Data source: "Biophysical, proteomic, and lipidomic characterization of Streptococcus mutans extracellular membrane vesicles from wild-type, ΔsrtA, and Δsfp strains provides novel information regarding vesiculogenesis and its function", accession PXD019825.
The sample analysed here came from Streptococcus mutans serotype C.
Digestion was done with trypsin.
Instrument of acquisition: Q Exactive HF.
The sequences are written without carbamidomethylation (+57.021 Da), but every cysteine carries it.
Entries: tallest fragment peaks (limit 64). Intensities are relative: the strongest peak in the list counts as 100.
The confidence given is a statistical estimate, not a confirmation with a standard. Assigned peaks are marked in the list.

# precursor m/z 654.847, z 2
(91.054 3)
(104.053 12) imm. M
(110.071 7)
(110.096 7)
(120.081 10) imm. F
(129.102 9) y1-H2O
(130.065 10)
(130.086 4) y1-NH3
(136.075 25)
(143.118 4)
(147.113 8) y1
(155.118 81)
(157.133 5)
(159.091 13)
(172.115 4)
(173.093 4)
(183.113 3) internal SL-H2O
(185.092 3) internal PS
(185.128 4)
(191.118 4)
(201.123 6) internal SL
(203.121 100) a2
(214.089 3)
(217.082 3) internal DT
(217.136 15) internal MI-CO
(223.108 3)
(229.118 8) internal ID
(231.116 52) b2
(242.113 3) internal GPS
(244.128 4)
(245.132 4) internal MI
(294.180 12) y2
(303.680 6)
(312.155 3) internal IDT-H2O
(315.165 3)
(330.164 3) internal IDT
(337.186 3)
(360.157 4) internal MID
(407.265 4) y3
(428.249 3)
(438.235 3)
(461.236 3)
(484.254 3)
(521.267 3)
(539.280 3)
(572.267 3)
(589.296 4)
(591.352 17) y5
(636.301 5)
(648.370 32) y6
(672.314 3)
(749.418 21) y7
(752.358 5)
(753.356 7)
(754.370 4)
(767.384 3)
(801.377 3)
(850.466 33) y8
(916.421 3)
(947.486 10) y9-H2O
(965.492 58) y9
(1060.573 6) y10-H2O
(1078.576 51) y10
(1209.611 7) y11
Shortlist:
* VMIDTTGPSLFK (very high, 99%)
PTMs: none
Calculated monoisotopic mass: 1307.6795 Da
Matched intensity: 67%
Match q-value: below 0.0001
Protein match: Class I SAM-dependent RNA methyltransferase (IGS65_005550, A0AAX1K0U0)
Location: 155-166
Organism: Streptococcus mutans
Order not fixed by the main ion series: P8-S9
Probable co-eluting peptide: LATAAVEDWSYYQENAK, charge 3, m/z 653.64; its peaks: b2 185.13, b5 428.25, y4 461.24, y5 589.30, y6 752.36